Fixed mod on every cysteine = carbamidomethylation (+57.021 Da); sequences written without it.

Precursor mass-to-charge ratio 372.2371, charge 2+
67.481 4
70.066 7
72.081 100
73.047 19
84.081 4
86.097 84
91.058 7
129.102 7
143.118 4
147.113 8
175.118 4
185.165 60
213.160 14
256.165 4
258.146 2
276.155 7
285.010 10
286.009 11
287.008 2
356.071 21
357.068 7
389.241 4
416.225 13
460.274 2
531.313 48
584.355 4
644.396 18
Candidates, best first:
  VLAALEK, weak
  VIAAIEK, weak
I/L variants: identical fragment masses.
Assigned peaks under the best match: y1 147.113, y2 276.155, y3 389.241, y4 460.274, y5 531.313, y6 644.396, b2 213.160, y1-H2O 129.102, y2-H2O 258.146, a2 185.165, int LAA 256.165, Imm-V 72.081, Imm-K-NH3 84.081, Imm-L/I 86.097

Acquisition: Sample source (organism): Pseudomonas putida KT2440. The sample: strain: PaW85 (KT2440 isogenic); material: whole cells; genotype: wild type; medium: M9 glucose + casamino acids; time: mid-log phase. Peptides were generated by digestion with trypsin. Instrument: LTQ Orbitrap XL.